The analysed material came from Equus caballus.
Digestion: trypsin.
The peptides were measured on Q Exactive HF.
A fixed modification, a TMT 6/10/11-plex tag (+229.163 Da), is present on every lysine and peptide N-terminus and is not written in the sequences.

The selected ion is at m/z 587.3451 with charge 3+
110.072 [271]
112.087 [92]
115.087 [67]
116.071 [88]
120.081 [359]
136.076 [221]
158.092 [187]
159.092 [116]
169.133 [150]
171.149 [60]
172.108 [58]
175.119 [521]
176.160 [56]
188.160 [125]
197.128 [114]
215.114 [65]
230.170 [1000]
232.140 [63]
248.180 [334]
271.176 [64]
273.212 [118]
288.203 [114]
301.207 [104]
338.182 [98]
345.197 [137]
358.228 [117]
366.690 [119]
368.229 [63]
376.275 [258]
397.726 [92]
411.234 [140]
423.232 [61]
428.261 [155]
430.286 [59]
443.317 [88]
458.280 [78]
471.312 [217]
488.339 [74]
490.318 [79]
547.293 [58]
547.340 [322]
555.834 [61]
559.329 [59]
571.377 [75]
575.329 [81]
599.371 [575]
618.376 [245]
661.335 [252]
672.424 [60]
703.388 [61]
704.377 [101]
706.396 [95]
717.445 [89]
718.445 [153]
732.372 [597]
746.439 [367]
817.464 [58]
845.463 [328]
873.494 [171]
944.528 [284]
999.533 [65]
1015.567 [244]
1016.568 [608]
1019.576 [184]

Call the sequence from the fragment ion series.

For the precursor at m/z 587.3451 in charge state 3+, the neutral mass is 1759.013 Da.

Starting from water plus a proton (19.018), the y series reads from the C-terminus:
y1 376.275: +357.257 = K(+229.16)
y2 490.318: +114.043 = N
y3 547.340: +57.022 = G
y4 618.376: +71.036 = A
y5 717.445: +99.069 = V
Difference between MH+ and the last y ion: 1042.58 = a gap, left open

b fragments, read from the N-terminus, starting with one proton (1.007):
b 547.293: +546.286 = possibly M + W, after taking off the terminal +229.16
b 661.335: +114.042 = N
b 732.372: +71.037 = A
b 845.463: +113.091 = L/I
b 944.528: +99.065 = V

Joining the ladders at b 944.528 and y 717.445: 99.06 = V

Sequence with mass gaps: <546.286>NALVVVAGNK. L is written for L/I.

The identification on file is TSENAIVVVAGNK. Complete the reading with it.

546.286: [+229.1629]-TSE, 546.285 by calculation
Peptide mass: 1759.025 Da (calculated).

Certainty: 99%
Assigned peaks:
230.170	tag ion
376.275	y1
490.318	y2
547.293	b3
547.340	y3
618.376	y4
661.335	b4
704.377	a5
717.445	y5
732.372	b5
817.464	a6
845.463	b6
944.528	b7